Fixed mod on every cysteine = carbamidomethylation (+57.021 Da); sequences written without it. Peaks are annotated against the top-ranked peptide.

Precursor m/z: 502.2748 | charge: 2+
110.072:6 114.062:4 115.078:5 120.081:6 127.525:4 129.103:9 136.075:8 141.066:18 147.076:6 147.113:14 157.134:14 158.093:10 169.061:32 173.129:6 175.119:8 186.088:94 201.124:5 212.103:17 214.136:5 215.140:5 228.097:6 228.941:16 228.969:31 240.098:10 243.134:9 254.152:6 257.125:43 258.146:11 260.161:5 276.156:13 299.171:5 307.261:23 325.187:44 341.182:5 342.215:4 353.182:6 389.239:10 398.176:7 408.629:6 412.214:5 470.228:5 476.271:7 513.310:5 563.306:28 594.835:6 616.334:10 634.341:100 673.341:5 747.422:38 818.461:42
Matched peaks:
| m/z | ion |
|---|---|
| 129.103 | y1-H2O |
| 147.113 | y1 |
| 158.093 | a2 |
| 169.061 | b2-NH3 |
| 173.129 | int. SL-CO |
| 186.088 | b2 |
| 201.124 | int. SL |
| 215.140 | int. LE-CO |
| 240.098 | b3-NH3 |
| 243.134 | int. LE |
| 257.125 | b3 |
| 258.146 | y2-H2O |
| 276.156 | y2 |
| 299.171 | int. NAL |
| 353.182 | b4-NH3 |
| 389.239 | y3 |
| 476.271 | y4 |
| 563.306 | y5 |
| 616.334 | y6-H2O |
| 634.341 | y6 |
| 747.422 | y7 |
| 818.461 | y8 |
Sequence: ANALASSLEK [99%]
PTMs: none | Molecular formula: C42H74N12O16 | Intensity explained: 65% | Bond coverage: 8 of 9 | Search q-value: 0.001 | Precursor neutral mass: 1002.535 Da | Order not fixed by the main ion series: A1-N2

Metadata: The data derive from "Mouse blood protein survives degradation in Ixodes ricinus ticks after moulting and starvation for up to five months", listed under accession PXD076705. The biological source of the sample is Ixodes ricinus. Recorded for this sample: material: whole tick protein extract (pooled ticks). For digestion, trypsin was used. Instrument: Q Exactive HF; fragmentation: HCD.